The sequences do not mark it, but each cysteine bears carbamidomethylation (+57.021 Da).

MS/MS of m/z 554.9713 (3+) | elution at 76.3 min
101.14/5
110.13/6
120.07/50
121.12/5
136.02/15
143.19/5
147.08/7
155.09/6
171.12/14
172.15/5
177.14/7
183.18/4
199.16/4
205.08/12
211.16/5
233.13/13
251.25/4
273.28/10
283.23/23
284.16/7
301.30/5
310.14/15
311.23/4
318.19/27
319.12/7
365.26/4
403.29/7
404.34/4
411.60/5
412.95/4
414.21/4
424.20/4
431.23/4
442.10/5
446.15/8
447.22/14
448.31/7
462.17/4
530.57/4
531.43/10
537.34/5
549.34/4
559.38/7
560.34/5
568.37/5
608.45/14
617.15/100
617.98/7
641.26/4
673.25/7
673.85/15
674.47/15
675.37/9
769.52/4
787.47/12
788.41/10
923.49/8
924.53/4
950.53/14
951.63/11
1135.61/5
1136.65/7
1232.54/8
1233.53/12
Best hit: IGFLPGQYINLHYK - 99%
Modifications: none
Formula: C81H119N19O19
Precursor mass error: -0.5 ppm
Observed mass: 1661.892 Da
Order taken from the database: I1-G2, G6-Q7, N10-L11
Labelled peaks: {"H immonium": 110.13, "F immonium": 120.07, "Y immonium": 136.02, "a2": 143.19, "y1": 147.08, "b2": 171.12, "y2": 310.14, "b3": 318.19, "a4": 403.29, "b4": 431.23, "y3": 447.22, "y10++": 617.15, "y11++": 673.85, "y5": 674.47, "y6-H2O": 769.52, "y6": 787.47, "y7": 950.53, "y7 M+1": 951.63, "y9": 1135.61, "y10": 1232.54}

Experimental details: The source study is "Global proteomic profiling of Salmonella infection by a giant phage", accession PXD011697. Organism(s): Salmonella phage SPN3US. The sample: material: cells; medium: M9CA medium with glucose. The peptides result from digestion with trypsin. Analysis was carried out on Orbitrap Fusion Lumos. MS2 resolution: low (0.5 m/z tolerance).